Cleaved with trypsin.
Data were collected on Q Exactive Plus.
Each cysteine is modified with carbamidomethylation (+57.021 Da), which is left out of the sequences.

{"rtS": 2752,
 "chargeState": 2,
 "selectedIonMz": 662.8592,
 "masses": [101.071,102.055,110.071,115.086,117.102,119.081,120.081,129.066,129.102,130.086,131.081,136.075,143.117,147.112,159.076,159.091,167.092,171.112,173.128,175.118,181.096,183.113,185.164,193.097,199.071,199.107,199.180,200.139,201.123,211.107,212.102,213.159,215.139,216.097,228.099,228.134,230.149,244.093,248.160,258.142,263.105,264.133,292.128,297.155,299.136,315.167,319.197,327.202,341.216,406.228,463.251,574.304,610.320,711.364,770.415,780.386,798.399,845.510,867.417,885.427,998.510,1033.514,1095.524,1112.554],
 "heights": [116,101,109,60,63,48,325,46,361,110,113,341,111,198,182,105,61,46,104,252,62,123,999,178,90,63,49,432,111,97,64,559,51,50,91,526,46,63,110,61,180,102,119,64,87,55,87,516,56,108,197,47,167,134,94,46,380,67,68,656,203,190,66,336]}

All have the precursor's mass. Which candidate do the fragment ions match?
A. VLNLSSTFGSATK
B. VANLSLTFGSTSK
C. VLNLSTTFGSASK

VLNLSSTFGSATK (A).

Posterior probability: 99%
Peak identities:
| m/z | ion |
|---|---|
| 147.112 | y1 |
| 248.160 | y2 |
| 319.197 | y3 |
| 406.228 | y4 |
| 463.251 | y5 |
| 610.320 | y6 |
| 711.364 | y7 |
| 798.399 | y8 |
| 885.427 | y9 |
| 998.510 | y10 |
| 1112.554 | y11 |
| 213.159 | b2 |
| 327.202 | b3 |
| 129.102 | y1-H2O |
| 130.086 | y1-NH3 |
| 230.149 | y2-H2O |
| 780.386 | y8-H2O |
| 867.417 | y9-H2O |
| 1095.524 | y11-NH3 |
| 185.164 | a2 |
| 131.081 | internal-SA-CO |
| 159.076 | internal-SA |
| 173.128 | internal-LS-CO |
| 183.113 | internal-LS-H2O |
| 200.139 | internal-LN-CO |
| 201.123 | internal-LS |
| 216.097 | internal-GSA |
| 228.134 | internal-LN |
| 292.128 | internal-FGS |
| 297.155 | internal-NLS-H2O |
| 315.167 | internal-NLS |
| 341.216 | internal-LNL |
| 120.081 | imm. F |